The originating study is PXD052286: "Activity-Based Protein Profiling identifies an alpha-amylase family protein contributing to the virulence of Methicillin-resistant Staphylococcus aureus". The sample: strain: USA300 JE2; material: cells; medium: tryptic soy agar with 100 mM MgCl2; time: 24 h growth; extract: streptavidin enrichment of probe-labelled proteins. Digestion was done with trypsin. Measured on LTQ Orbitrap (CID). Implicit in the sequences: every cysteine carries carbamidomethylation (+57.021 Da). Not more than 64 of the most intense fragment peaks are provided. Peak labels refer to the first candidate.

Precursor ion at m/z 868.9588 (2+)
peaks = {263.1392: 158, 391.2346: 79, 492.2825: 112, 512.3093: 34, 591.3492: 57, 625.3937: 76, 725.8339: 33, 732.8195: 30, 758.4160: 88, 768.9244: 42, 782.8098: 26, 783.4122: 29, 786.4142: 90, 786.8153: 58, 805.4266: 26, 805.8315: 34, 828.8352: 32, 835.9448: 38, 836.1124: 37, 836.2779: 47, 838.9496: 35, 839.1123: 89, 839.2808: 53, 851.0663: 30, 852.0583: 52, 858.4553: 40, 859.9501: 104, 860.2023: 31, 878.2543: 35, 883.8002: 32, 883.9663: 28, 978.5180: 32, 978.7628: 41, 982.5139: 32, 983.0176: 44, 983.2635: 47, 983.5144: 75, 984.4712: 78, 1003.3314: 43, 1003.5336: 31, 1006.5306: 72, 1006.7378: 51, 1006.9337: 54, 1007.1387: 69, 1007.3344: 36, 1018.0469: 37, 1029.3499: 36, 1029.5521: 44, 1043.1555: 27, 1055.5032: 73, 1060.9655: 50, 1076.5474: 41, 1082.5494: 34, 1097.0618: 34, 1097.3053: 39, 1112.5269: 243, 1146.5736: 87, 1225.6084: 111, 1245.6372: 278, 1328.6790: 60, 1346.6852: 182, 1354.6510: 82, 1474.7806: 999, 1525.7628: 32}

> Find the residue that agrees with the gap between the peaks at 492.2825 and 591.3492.
For a gap of 99.0667, the match is valine (V), with residue mass 99.0684.

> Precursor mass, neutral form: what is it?
1735.903 Da; that is (m/z − 1.00728) times 2.

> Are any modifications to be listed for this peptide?
No, there is none to report.

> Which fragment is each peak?
y2+ (263.1392), y3+ (391.2346), y4+ (492.2825), y5+ (591.3492), y8+ (984.4712), y9+ (1055.5032), y10+ (1112.5269), y11+ (1225.6084), y12+ (1354.6510), b5+ (512.3093), b6+ (625.3937), b10+ (983.5144), b11+ (1146.5736), b12+ (1245.6372), b13+ (1346.6852), b14+ (1474.7806), b15++ (786.4142), b13-H2O+ (1328.6790), p-H2O++ (859.9501)

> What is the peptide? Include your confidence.
#1 VLGLELGADDYVTKPF (very strong)

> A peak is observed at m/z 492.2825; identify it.
At m/z 492.2825: y4+, corresponding to the last 4 residues (TKPF), charge 1+.

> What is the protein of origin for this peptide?
Transcriptional regulatory protein WalR (walR, Q9RDT5), residues 89 to 104 (not unique: other genes encoding it, 3).